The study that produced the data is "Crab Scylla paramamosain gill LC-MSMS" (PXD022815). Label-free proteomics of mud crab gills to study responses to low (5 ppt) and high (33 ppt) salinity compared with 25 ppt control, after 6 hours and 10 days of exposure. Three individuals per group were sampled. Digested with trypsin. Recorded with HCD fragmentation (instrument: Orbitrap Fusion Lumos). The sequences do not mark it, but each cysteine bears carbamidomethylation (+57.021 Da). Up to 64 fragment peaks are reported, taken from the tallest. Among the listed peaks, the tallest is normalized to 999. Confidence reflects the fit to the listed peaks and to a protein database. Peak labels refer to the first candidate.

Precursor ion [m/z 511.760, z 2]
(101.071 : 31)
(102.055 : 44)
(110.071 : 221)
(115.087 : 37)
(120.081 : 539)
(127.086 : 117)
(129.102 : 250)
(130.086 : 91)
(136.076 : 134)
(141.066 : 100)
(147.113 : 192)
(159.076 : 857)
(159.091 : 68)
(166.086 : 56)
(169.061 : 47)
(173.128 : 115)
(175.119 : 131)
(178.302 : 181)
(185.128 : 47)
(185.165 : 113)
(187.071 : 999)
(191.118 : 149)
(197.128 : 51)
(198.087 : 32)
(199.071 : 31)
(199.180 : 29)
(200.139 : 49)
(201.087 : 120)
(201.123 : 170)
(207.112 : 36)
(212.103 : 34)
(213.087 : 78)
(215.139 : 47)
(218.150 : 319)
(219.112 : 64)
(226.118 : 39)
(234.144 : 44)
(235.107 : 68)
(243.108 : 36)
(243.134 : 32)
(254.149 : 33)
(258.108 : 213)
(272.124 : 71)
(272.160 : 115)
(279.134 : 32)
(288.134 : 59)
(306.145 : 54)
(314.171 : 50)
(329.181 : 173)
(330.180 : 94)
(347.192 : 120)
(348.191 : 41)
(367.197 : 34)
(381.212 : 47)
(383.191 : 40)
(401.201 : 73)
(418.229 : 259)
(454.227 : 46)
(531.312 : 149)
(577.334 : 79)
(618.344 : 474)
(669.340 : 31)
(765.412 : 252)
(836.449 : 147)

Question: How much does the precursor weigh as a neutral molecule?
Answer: By the relation M = (m/z − 1.00728) × 2, M is 1021.505 Da.

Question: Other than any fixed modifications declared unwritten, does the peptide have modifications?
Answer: No, there is none to report.

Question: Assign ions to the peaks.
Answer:
- 102.055: immonium E
- 120.081: immonium F
- 129.102: y1-18
- 130.086: y1-17
- 147.113: y1
- 159.076: a2
- 169.061: b2-18
- 185.128: internal-LA
- 187.071: b2
- 191.118: internal-AF-28
- 200.139: y2-18
- 201.087: internal-AE
- 201.123: y2-17
- 207.112: internal-FS-28
- 218.150: y2
- 219.112: internal-AF
- 235.107: internal-FS
- 254.149: internal-SLA-18
- 258.108: b3
- 272.124: internal-AEA
- 272.160: internal-SLA
- 288.134: internal-AFS-18
- 306.145: internal-AFS
- 314.171: internal-LAE
- 329.181: y3-18
- 330.180: internal-FSL-18
- 347.192: y3
- 348.191: internal-FSL
- 401.201: y4-17
- 418.229: y4
- 531.312: y5
- 618.344: y6
- 765.412: y7
- 836.449: y8

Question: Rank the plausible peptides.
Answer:
#1 DAAFSLAEAK, 99%

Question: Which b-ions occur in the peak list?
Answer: b2 and b3.

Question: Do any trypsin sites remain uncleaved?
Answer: Missed cleavages: none.